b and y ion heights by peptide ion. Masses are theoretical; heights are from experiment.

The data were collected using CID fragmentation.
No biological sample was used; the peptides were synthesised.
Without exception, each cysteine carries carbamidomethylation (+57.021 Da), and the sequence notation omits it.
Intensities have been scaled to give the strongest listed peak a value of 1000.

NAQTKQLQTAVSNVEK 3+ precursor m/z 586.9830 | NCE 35
• 186.087 25 = b(2)
• 188.116 1 = y(3)++
• 245.137 1 = y(4)++
• 272.148 3 = b(5)++
• 276.155 11 = y(2)
• 314.146 44 = b(3)
• 336.177 4 = b(6)++
• 338.187 6 = y(6)++
• 373.706 5 = y(7)++
• 375.224 11 = y(3)
• 392.719 29 = b(7)++
• 415.194 34 = b(4)
• 424.230 50 = y(8)++
• 456.749 146 = b(8)++
• 488.259 28 = y(9)++
• 489.267 106 = y(4)
• 542.791 200 = b(10)++
• 543.289 220 = b(5)
• 544.801 24 = y(10)++
• 576.299 1000 = y(5)
• 592.325 5 = b(11)++
• 608.830 8 = y(11)++
• 635.841 52 = b(12)++
• 671.347 37 = b(6)
• 672.878 47 = y(12)++
• 675.367 366 = y(6)
• 692.863 4 = b(13)++
• 723.402 206 = y(13)++
• 742.397 38 = b(14)++
• 746.404 152 = y(7)
• 784.431 52 = b(7)
• 787.431 442 = y(14)++
• 806.918 101 = b(15)++
• 822.949 54 = y(15)++
• 847.452 192 = y(8)
• 912.490 37 = b(8)
• 975.511 20 = y(9)
• 1013.537 2 = b(9)
• 1084.575 3 = b(10)
• 1088.595 1 = y(10)
• 1183.643 1 = b(11)
• 1216.653 1 = y(11)

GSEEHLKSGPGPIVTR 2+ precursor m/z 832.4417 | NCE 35
• 274.103 7 = b(3)
• 276.167 27 = y(2)
• 375.235 34 = y(3)
• 403.146 21 = b(4)
• 442.253 25 = y(9)++
• 463.222 9 = b(9)++
• 488.319 42 = y(4)
• 506.301 6 = y(10)++
• 540.205 153 = b(5)
• 540.259 153 = b(11)++
• 585.372 163 = y(5)
• 631.372 248 = y(12)++
• 642.393 398 = y(6)
• 645.328 34 = b(13)++
• 653.289 855 = b(6)
• 694.862 52 = b(14)++
• 695.894 273 = y(13)++
• 739.446 339 = y(7)
• 745.386 92 = b(15)++
• 760.415 103 = y(14)++
• 781.384 224 = b(7)
• 796.468 729 = y(8)
• 868.416 72 = b(8)
• 883.500 1000 = y(9)
• 925.437 111 = b(9)
• 1011.595 748 = y(10)
• 1022.490 29 = b(10)
• 1079.512 37 = b(11)
• 1124.679 340 = y(11)
• 1176.564 23 = b(12)
• 1261.738 101 = y(12)
• 1289.648 65 = b(13)
• 1388.717 85 = b(14)
• 1390.780 20 = y(13)
• 1489.765 45 = b(15)
• 1519.823 4 = y(14)

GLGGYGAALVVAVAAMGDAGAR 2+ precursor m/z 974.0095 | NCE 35
• 285.156 3 = b(4)
• 303.178 34 = y(3)
• 374.215 188 = y(4)
• 448.219 34 = b(5)
• 489.242 126 = y(5)
• 495.245 23 = y(11)++
• 505.241 47 = b(6)
• 546.263 362 = y(6)
• 576.278 40 = b(7)
• 594.314 26 = y(13)++
• 647.315 63 = b(8)
• 650.856 39 = y(14)++
• 677.304 458 = y(7)
• 686.374 39 = y(15)++
• 748.341 816 = y(8)
• 750.404 21 = y(17)++
• 760.399 163 = b(9)
• 819.378 924 = y(9)
• 831.935 139 = y(18)++
• 859.467 434 = b(10)
• 860.446 195 = y(19)++
• 918.446 654 = y(10)
• 945.499 318 = y(21)++
• 958.536 401 = b(11)
• 989.483 783 = y(11)
• 1029.573 360 = b(12)
• 1088.552 1000 = y(12)
• 1128.641 497 = b(13)
• 1187.620 709 = y(13)
• 1199.678 521 = b(14)
• 1270.715 267 = b(15)
• 1300.704 411 = y(14)
• 1371.741 256 = y(15)
• 1401.756 256 = b(16)
• 1442.778 85 = y(16)
• 1458.777 102 = b(17)
• 1499.800 139 = y(17)
• 1573.804 69 = b(18)
• 1644.841 58 = b(19)
• 1662.863 2 = y(18)
• 1701.863 34 = b(20)
• 1719.885 1 = y(19)
• 1772.900 52 = b(21)

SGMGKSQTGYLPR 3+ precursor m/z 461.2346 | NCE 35
• 145.061 78 = b(2)
• 175.119 13 = y(1)
• 193.132 26 = y(3)++
• 231.112 100 = b(5)++
• 272.172 165 = y(2)
• 274.628 38 = b(6)++
• 274.663 38 = y(4)++
• 276.101 143 = b(3)
• 303.174 48 = y(5)++
• 333.123 42 = b(4)
• 338.658 44 = b(7)++
• 353.698 169 = y(6)++
• 385.256 278 = y(3)
• 389.182 120 = b(8)++
• 417.692 124 = b(9)++
• 417.727 124 = y(7)++
• 461.218 2 = b(5)
• 461.243 2 = y(8)++
• 499.224 92 = b(10)++
• 525.291 36 = y(9)++
• 548.250 333 = b(6)
• 548.319 333 = y(4)
• 553.801 869 = y(10)++
• 555.766 48 = b(11)++
• 605.341 364 = y(5)
• 619.322 1000 = y(11)++
• 647.832 202 = y(12)++
• 676.308 96 = b(7)
• 706.388 86 = y(6)
• 777.356 30 = b(8)
• 834.377 37 = b(9)
• 834.447 37 = y(7)
• 921.479 4 = y(8)
• 997.441 7 = b(10)
• 1110.525 2 = b(11)